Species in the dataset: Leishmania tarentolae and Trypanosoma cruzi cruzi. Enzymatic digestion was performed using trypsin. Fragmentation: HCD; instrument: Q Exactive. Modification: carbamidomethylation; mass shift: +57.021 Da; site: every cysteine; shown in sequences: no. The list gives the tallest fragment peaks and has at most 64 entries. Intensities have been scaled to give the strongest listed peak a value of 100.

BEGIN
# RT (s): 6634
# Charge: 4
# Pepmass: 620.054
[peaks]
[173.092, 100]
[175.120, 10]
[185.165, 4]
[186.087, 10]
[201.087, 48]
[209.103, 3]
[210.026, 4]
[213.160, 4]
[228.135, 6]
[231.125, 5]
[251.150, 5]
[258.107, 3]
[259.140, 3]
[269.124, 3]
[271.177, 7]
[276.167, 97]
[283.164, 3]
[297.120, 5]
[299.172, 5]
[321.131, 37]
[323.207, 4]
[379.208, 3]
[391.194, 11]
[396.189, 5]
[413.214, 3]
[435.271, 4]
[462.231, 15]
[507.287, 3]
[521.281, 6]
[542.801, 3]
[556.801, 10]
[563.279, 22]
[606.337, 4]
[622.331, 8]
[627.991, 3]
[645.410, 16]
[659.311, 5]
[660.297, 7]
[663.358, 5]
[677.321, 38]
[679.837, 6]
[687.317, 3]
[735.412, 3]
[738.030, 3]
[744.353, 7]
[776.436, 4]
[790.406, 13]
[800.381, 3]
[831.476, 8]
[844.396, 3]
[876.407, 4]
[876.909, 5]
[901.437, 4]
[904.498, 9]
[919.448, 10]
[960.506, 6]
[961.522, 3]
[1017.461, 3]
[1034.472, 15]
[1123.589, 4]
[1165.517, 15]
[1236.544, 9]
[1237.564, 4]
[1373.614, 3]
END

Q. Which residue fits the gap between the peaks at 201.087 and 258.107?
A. Gap 57.020: glycine (G), residue mass 57.021.

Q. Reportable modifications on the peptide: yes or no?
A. No reportable modification.

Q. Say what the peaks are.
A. y1+ +R 175.120; y2+ +T 276.167; y3+ +D 391.194; y4+ +A 462.231; y5+ +T 563.279; y6+ +N 677.321; y7+ +L 790.406; y8+ +E 919.448; y9+ +D 1034.472; y10+ +M 1165.517; y11+ +A 1236.544; y12+ +H 1373.614; y15++ +HLQ 876.407; b2+ +AE 201.087; b3+ +G 258.107; b16++ 844.396; y2-NH3+ 259.140; y6-H2O+ 659.311; y6-NH3+ 660.297; y8-H2O+ 901.437; b4-H2O+ 297.120; a2+ 173.092; internal GGA 186.087; internal HA 209.103; internal LN 228.135; internal LH 251.150; internal ALN 299.172; internal HLQ 379.208; y15++ isotope 876.909

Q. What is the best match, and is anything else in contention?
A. AEGGALNLHLQHAMDELNTADTR
Assignment confidence: very high
Next best: -

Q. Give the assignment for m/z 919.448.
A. m/z 919.448 is y8+: the last 8 residues (ELNTADTR), charge 1+.

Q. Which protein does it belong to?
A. Uncharacterized protein (LtaPh_2719700, A0A640KKQ5, Leishmania tarentolae), residues 666 to 688.

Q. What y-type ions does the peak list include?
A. y1, y2, y3, y4, y5, y6, y7, y8, y9, y10, y11, y12 and y15.

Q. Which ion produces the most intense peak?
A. The peak at m/z 173.092 is a2+: the first 2 residues (AE), charge 1+, minus CO.